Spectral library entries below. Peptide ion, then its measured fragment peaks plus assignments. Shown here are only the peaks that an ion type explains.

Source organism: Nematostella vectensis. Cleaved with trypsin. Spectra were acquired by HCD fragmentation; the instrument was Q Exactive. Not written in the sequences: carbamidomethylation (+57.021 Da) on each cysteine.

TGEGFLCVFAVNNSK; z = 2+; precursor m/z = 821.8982
120.081	455	Imm-F
129.102	688	y1-H2O
130.086	168	y1-NH3
147.113	478	y1
159.076	396	b2
234.145	154	y2
244.094	243	int. GEG
288.117	199	b3
327.129	150	b4-H2O
345.139	214	b4
348.187	212	y3
445.203	182	y4-NH3
462.231	914	y4
464.214	271	a5
474.197	252	b5-H2O
492.206	185	b5
561.301	354	y5
587.282	274	b6-H2O
632.335	628	y6
779.405	904	y7
878.473	524	y8
1038.502	999	y9
1151.586	667	y10
1355.685	211	y12
Match confidence: near certain, 99%

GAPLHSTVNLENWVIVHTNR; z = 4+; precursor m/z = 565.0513
159.092	415	Imm-W
175.119	147	y1
185.165	73	int. VI-CO
200.139	147	int. NL-CO
213.160	58	int. VI
214.119	65	int. VN
228.135	99	int. NL
243.134	83	int. LE
244.092	100	int. EN
264.138	168	y4^2
273.135	145	int. NW-CO
286.155	61	int. WV
289.161	69	y2
301.130	198	int. NW
313.672	104	y5^2
348.204	136	int. PLH
357.177	70	int. NLE
370.214	152	y6^2
390.210	286	y3
400.197	158	int. NWV
419.748	144	y7^2
430.171	62	int. ENW
504.274	72	y8-NH3^2
510.245	61	y4-NH3
512.790	117	y8^2
527.268	640	y4
536.280	87	int. PLHST
561.296	78	y9-NH3^2
569.811	162	y9^2
626.336	792	y5
634.330	284	y10^2
646.329	108	b7-H2O
664.335	68	b7
739.421	999	y6
745.398	71	b8-H2O
747.896	68	y12^2
763.409	62	b8
838.489	527	y7
877.449	204	b9
1024.571	130	y8
1138.607	122	y9
Match confidence: near certain, 99%

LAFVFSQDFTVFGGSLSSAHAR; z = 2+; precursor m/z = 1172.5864
175.119	175	y1
185.129	129	b2
216.098	38	int. SQ
219.149	104	int. FV-CO
246.156	137	y2
247.144	100	int. FV
318.180	105	int. AFV
332.197	564	b3
383.214	149	y3
403.271	148	a4
431.265	249	b4
454.250	34	y4
465.249	77	int. AFVF
478.193	100	int. FSQD
541.287	87	y5
550.338	78	a5
578.332	97	b5
628.315	188	y6
647.354	33	b6-H2O
741.400	106	y7
828.426	80	y8
885.450	244	y9
908.454	119	b8
942.474	649	y10
957.460	106	y18^2
1080.531	76	y20^2
1089.544	999	y11
1138.559	80	b10-H2O
1156.564	71	b10
1188.611	334	y12
1237.625	72	b11-H2O
1238.609	65	b11-NH3
1289.661	423	y13
1436.729	341	y14
1551.757	352	y15
1662.802	39	y16-NH3
1679.805	165	y16
1766.848	455	y17
1913.916	333	y18
Match confidence: near certain, 99%

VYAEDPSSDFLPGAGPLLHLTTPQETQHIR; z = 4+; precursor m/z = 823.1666
226.118	35	int. PQ
235.144	123	a2
263.139	132	b2
283.140	32	int. PGAG
316.114	41	int. AED
334.176	51	b3
387.150	81	int. DPSS
453.248	39	int. HLTT
463.218	36	b4
504.765	94	y8^2
534.222	45	int. PSSDF
578.245	61	b5
647.305	58	int. PSSDFL
654.363	33	y5
689.376	299	y19^3
730.883	40	y12^2
762.330	59	b7
783.413	36	y6
892.500	42	y15^2
921.002	83	y16^2
956.527	44	y17^2
964.387	168	b9
985.031	103	y18^2
1008.521	156	y8
1033.561	999	y19^2
1090.102	45	y20^2
1109.572	60	y9
1111.451	144	b10
1210.617	115	y10
1224.544	46	b11
1323.697	50	y11
1460.759	62	y12
Match confidence: near certain, 99%

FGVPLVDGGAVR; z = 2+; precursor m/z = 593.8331
86.097	180	Imm-L/I
120.081	276	Imm-F
175.118	56	y1
183.149	585	int. PL-CO
205.098	431	b2
211.144	521	int. PL
304.166	63	b3
433.249	53	y9-H2O^2
442.254	999	y9^2
459.263	295	y5
574.293	340	y6
673.364	625	y7
786.448	171	y8
883.501	863	y9
Match confidence: near certain, 99%

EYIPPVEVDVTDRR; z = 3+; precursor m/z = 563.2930
136.076	284	Imm-Y
158.093	113	y1-NH3
166.114	79	y2^2
169.133	88	int. PV-CO
175.119	388	y1
197.128	352	int. PV
201.124	196	int. VT
229.117	132	int. VE
265.118	424	a2
275.102	113	b2-H2O
293.112	263	b2
323.684	142	y5^2
326.171	65	int. PVE
331.220	192	y2
428.229	458	y11^3
495.247	73	y8^2
544.792	111	y9^2
593.314	595	y10^2
632.836	251	y11-H2O^2
641.840	999	y11^2
646.359	64	y5
698.385	111	y12^2
771.398	71	y13-NH3^2
Match confidence: near certain, 99%